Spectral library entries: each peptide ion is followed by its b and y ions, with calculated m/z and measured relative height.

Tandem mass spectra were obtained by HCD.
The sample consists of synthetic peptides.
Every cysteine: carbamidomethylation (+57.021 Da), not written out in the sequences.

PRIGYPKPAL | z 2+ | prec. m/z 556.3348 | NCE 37
> 132.10   18% y1
> 203.14   12% y2
> 254.16   16% b2
> 294.17   2% b5^2
> 300.19   59% y3
> 342.70   5% b6^2
> 424.27   4% b4
> 455.27   15% b8^2
> 490.79   3% b9^2
> 587.33   54% b5
> 684.38   4% b6
> 812.48   100% b7

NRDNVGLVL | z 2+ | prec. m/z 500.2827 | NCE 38
> 132.10   19% y1
> 231.17   20% y2
> 271.15   4% b2
> 300.15   3% b5^2
> 328.66   2% b6^2
> 386.18   5% b3
> 500.22   22% b4
> 599.29   6% b5
> 656.31   100% b6
> 769.40   92% b7
> 868.46   7% b8

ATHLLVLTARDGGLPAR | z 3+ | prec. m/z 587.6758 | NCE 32
> 173.09   3% b2
> 175.12   9% y1
> 310.15   25% b3
> 343.21   2% y3
> 423.24   10% b4
> 456.75   2% y9^2
> 507.28   5% y10^2
> 536.32   4% b5
> 563.82   18% y11^2
> 570.34   8% y6
> 596.35   1% b11^2
> 613.35   37% y12^2
> 635.39   2% b6
> 653.37   2% b13^2
> 669.90   100% y13^2
> 685.36   4% y7
> 726.44   76% y14^2
> 748.47   1% b7
> 794.97   12% y15^2

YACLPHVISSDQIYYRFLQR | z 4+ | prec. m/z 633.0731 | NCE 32
> 175.12   11% y1
> 371.67   8% b6^2
> 395.14   8% b3
> 421.20   4% b7^2
> 508.22   9% b4
> 523.28   4% y7^2
> 563.33   1% y4
> 579.82   2% y8^2
> 605.28   1% b5
> 642.34   32% y15^3
> 643.85   36% y9^2
> 674.69   79% y16^3
> 701.37   4% y10^2
> 712.38   7% y17^3
> 742.33   5% b6
> 744.88   13% y11^2
> 765.73   39% y18^3
> 788.40   58% y12^2
> 789.41   68% y19^3
> 844.94   100% y13^2
> 894.48   76% y14^2
> 963.01   21% y15^2
> 1011.53   74% y16^2
> 1068.07   3% y17^2

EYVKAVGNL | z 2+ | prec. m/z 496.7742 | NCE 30
> 132.10   100% y1
> 246.14   11% y2
> 293.11   21% b2
> 303.17   9% y3
> 402.23   6% y4
> 473.27   8% y5
> 520.28   3% b4
> 591.31   10% b5
> 601.37   33% y6
> 690.38   11% b6
> 700.44   39% y7
> 747.40   10% b7
> 861.45   11% b8

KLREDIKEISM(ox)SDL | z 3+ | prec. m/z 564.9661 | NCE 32
> 132.10   78% y1
> 242.19   4% b2
> 247.13   38% y2
> 321.68   11% b5^2
> 334.16   7% y3
> 378.22   4% b6^2
> 398.29   4% b3
> 442.27   11% b7^2
> 506.79   24% b8^2
> 526.27   4% y9^2
> 563.33   35% b9^2
> 606.85   27% b10^2
> 642.36   38% b5
> 680.37   31% b11^2
> 723.88   22% b12^2
> 755.44   13% b6
> 781.40   100% b13^2
> 883.54   7% b7
> 1012.58   7% b8
> 1125.66   4% b9

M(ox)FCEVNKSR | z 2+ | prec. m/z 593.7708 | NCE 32
> 175.12   14% y1
> 262.15   17% y2
> 295.11   18% b2
> 366.70   3% y6^2
> 390.25   9% y3
> 446.72   30% y7^2
> 455.14   14% b3
> 504.29   37% y4
> 520.25   20% y8^2
> 584.18   6% b4
> 603.36   32% y5
> 683.25   2% b5
> 732.40   51% y6
> 892.43   100% y7
> 1039.50   17% y8

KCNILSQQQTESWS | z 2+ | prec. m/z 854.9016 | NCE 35
> 289.13   28% b2
> 292.13   57% y2
> 379.16   6% y3
> 403.18   18% b3
> 486.75   6% b8^2
> 516.26   65% b4
> 550.78   10% b9^2
> 629.34   100% b5
> 716.38   29% b6
> 844.43   40% b7
> 972.49   36% b8
> 1100.55   19% b9
> 1330.64   6% b11
> 1417.67   5% b12

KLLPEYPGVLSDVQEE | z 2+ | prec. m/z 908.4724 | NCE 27
> 148.06   67% y1
> 277.10   33% y2
> 355.27   100% b3
> 405.16   67% y3
> 744.43   100% b6
> 834.95   100% b15^2
> 997.57   67% b9
> 1072.52   67% y10
> 1312.71   33% b12

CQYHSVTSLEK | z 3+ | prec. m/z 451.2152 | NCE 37
> 147.11   100% y1
> 276.16   57% y2
> 289.10   49% b2
> 295.11   30% b4^2
> 338.63   26% b5^2
> 388.16   12% b6^2
> 389.24   38% y3
> 450.74   25% y8^2
> 452.16   29% b3
> 476.27   49% y4
> 577.32   61% y5
> 589.22   23% b4
> 676.25   17% b5
> 676.39   15% y6
> 763.42   36% y7
> 775.32   4% b6

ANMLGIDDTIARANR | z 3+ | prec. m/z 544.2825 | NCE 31
> 175.12   3% y1
> 186.09   25% b2
> 317.13   12% b3
> 401.24   9% y7^2
> 458.75   8% y8^2
> 516.27   9% y9^2
> 572.81   8% y10^2
> 601.32   100% y11^2
> 657.86   43% y12^2
> 723.38   23% y13^2